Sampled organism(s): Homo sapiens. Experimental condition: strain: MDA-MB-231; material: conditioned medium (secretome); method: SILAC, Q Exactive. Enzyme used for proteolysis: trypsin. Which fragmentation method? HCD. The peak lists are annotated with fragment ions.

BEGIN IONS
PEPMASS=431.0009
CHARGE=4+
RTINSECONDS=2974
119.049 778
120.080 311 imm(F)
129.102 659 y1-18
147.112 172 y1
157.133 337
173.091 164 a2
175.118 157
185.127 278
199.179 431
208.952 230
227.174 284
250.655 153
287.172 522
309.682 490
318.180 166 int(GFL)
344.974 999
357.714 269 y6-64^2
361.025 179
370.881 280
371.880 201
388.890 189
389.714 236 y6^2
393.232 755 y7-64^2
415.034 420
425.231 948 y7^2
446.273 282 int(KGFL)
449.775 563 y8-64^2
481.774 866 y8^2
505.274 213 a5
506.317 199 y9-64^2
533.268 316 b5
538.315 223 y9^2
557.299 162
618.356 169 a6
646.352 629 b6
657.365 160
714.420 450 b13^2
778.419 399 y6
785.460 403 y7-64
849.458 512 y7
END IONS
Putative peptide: AEKGFLLLASLRQM[Oxidation]K
Confidence: 0.99
PTMs: oxidation on M14; Precursor error: +2.3 ppm; Bonds covered: 7 of 14; Protein match: Thrombospondin-1 (THBS1, P07996); Position in protein: 84-98; Measured neutral mass: 1719.974 Da